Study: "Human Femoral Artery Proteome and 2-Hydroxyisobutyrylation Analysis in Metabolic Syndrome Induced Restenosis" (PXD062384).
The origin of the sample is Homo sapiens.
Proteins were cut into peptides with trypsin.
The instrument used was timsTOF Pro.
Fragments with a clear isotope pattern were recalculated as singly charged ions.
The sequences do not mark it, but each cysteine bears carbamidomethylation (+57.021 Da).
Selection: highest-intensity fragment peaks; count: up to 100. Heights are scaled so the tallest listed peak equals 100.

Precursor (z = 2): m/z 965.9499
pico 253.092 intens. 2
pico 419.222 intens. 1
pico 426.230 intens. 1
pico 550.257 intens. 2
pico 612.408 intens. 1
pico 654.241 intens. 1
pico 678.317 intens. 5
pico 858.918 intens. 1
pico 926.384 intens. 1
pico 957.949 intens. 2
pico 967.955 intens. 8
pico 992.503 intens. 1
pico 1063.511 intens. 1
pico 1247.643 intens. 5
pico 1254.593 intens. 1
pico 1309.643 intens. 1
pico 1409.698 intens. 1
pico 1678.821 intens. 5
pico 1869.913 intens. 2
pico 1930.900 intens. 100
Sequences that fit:
1) HDPSLQPWSVSYDGGSAK	60%
2) another sequence or form	40%
Peak labels:
- 419.222: y5
- 253.092: b2
- 550.257: b5
- 678.317: b6